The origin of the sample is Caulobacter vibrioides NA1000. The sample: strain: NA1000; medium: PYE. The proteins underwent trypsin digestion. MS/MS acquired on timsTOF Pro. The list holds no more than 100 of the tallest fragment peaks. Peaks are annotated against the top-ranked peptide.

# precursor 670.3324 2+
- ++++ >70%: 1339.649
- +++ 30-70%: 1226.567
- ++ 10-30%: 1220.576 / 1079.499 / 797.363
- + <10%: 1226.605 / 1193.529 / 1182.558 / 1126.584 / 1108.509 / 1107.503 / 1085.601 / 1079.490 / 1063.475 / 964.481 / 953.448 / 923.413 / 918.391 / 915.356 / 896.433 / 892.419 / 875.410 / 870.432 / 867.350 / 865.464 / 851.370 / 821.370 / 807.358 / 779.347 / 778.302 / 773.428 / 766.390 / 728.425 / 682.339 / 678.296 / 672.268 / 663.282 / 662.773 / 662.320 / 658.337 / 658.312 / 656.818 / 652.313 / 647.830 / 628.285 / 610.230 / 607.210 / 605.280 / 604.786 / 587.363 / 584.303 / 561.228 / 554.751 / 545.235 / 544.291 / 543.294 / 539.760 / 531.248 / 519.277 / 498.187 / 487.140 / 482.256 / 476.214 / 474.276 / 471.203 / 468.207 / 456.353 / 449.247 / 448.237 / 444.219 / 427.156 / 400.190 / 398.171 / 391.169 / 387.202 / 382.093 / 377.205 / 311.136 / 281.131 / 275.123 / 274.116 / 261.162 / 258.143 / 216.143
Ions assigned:
377.205: y3 +TEK
448.237: y4 +A
519.277: y5 +A
682.339: y6 +Y
797.363: y7 +D
896.433: y8 +V
953.448: y9 +G
1079.499: y11 +S[-18.0106]G
1226.567: y12 +F
261.162: b2 +IF
387.202: b4 +S[-18.0106]G
444.219: b5 +G
543.294: b6 +V
658.312: b7 +D
821.370: b8 +Y
892.419: b9 +A
1193.529: b12 +ATE
258.143: y2-H2O
779.347: y7-H2O
531.248: y11-H2O++
604.786: y12-H2O++
605.280: y12-NH3++
1339.649: parent
274.116: internal-FS[-18.0106]G
Sequences that fit: {"IFS[-18.0106]GGVDYAATEK": "probable, 90%"}
Modifications: dehydration on S3 | Elemental formula: C61H90N14O20 | Theoretical neutral mass: 1338.6456 Da | Mass error: +3.5 ppm | Explained intensity: 68% | Cleavages seen: 10 of 12 | Organism: Caulobacter vibrioides